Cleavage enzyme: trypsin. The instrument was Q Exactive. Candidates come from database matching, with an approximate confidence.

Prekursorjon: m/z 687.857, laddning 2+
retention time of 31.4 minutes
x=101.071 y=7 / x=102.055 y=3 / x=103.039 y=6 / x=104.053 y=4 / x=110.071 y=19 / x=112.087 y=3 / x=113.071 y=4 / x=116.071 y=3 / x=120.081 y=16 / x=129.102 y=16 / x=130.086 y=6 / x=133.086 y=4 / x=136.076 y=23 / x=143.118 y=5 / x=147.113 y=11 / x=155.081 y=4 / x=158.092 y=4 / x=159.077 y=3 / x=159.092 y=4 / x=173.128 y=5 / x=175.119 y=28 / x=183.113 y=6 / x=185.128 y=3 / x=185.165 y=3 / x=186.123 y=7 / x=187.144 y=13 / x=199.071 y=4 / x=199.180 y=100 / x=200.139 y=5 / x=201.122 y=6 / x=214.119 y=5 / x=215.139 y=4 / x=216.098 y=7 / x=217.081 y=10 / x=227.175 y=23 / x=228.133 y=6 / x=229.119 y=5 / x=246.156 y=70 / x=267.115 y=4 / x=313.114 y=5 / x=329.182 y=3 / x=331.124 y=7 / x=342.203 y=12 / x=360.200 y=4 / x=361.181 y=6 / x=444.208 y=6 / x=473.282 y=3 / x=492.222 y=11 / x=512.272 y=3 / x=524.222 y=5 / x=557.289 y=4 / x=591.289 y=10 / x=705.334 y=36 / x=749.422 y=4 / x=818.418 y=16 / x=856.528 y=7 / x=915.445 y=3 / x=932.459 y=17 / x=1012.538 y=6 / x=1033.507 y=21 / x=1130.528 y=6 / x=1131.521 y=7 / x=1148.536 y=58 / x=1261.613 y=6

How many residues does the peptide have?
Its length is 12 residues.

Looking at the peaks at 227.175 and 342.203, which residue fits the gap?
Taking the difference yields 115.028, in agreement with aspartate (D), residue mass 115.027.

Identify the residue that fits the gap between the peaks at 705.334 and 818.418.
The gap is 113.084, which matches leucine or isoleucine (L/I), residue mass 113.084.

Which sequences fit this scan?
#1 IIDTNINVMDAR, probability 99%

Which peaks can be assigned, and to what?
104.05 is immonium M; 112.09 is immonium R-17; 158.09 is y1-17; 175.12 is y1; 186.12 is int. NV-28; 199.07 is int. DT-18; 199.18 is a2; 200.14 is int. NI-28; 201.12 is int. ID-28; 214.12 is int. NV; 216.10 is int. TN; 217.08 is int. DT; 227.18 is b2; 228.13 is int. NI; 229.12 is int. ID; 246.16 is y2; 313.11 is int. DTN-18; 329.18 is int. TNI; 331.12 is int. DTN; 342.20 is b3; 361.18 is y3; 444.21 is int. IDTN; 492.22 is y4; 557.29 is b5; 591.29 is y5; 705.33 is y6; 818.42 is y7; 932.46 is y8; 1033.51 is y9; 1130.53 is y10-18; 1148.54 is y10; 1261.61 is y11

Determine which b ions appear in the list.
b2, b3 and b5.